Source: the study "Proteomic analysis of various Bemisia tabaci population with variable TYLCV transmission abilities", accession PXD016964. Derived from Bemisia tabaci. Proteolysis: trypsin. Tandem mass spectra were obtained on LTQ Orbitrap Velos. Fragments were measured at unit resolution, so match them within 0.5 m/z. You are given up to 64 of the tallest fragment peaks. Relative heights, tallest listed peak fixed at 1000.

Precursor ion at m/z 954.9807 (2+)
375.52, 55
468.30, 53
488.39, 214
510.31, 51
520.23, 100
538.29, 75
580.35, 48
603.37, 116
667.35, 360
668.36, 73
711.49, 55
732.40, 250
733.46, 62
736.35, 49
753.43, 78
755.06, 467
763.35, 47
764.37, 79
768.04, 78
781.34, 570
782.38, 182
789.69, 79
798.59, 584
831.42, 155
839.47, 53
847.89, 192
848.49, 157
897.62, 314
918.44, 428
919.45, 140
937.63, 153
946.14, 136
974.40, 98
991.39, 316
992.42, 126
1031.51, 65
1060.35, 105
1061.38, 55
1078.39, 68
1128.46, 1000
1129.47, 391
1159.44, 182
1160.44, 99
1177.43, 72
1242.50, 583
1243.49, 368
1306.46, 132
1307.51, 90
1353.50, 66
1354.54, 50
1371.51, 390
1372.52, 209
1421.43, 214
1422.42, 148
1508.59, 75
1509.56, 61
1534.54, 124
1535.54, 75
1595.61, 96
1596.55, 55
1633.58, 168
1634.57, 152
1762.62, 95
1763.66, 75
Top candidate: DVVSHENPISVEDLVEK (0.99)
Monoisotopic mass: 1907.9476 Da
Error: -0.4 ppm
Share of listed intensity explained: 93%
Bonds covered: 16 of 16
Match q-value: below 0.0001
Observed mass: 1907.947 Da
Fragment annotation:
488.39,y4
603.37,y5
732.40,y6
831.42,y7
918.44,y8
1031.51,y9
1128.46,y10
1242.50,y11
1371.51,y12
1508.59,y13
755.06,y13++
1595.61,y14
798.59,y14++
847.89,y15++
897.62,y16++
538.29,b5
667.35,b6
781.34,b7
991.39,b9
1078.39,b10
1177.43,b11
1306.46,b12
1421.43,b13
711.49,b13++
1534.54,b14
768.04,b14++
1633.58,b15
1762.62,b16
1353.50,y12-H2O
520.23,b5-H2O
763.35,b7-H2O
764.37,b7-NH3
974.40,b9-NH3
1060.35,b10-H2O
1159.44,b11-H2O
510.31,a5
753.43,a7
946.14,prec-H2O++
668.36,b6 iso1
733.46,y6 iso1
782.38,b7 iso1
919.45,y8 iso1
992.42,b9 iso1
1129.47,y10 iso1
1160.44,b11-H2O iso1
1243.49,y11 iso1
1307.51,b12 iso1
1372.52,y12 iso1
1422.42,b13 iso1
1509.56,y13 iso1
1535.54,b14 iso1
1596.55,y14 iso1
1634.57,b15 iso1
1763.66,b16 iso1